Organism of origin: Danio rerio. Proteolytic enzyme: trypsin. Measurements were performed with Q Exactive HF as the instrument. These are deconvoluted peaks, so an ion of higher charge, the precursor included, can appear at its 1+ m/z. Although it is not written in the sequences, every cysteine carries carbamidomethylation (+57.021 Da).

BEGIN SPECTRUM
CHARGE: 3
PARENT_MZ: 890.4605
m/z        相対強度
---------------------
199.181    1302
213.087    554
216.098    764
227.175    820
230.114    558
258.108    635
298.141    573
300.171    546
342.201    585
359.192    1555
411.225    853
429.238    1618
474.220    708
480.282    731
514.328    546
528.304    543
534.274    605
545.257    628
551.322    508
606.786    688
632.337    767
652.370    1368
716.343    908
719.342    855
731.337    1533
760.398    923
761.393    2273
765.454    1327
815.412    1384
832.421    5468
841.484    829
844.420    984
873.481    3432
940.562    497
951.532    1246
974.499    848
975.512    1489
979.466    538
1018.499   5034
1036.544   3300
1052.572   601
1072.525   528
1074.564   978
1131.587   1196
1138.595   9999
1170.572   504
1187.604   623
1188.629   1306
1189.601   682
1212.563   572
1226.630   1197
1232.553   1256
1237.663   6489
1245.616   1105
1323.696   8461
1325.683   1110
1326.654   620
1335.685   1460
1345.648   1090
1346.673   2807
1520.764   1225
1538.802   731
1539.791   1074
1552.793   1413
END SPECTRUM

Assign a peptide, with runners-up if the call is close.
KPDGSYAIWINTPSSTWLTAYVAK
Reliability: secure
Runners-up: none close

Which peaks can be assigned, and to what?
m/z 1323.696: y12
m/z 832.421: b8
m/z 1018.499: b9
m/z 1346.673: b12
m/z 761.393: y14-NH3(2+)
m/z 815.412: y22(3+)
m/z 652.370: y6
m/z 765.454: y7
m/z 951.532: y8
m/z 1520.764: y14-H2O
m/z 1226.630: y11
m/z 1131.587: b10
m/z 1245.616: b11
m/z 719.342: b7
m/z 480.282: y4
m/z 1538.802: y14
m/z 534.274: YAIW internal
m/z 1052.572: y9
m/z 551.322: y5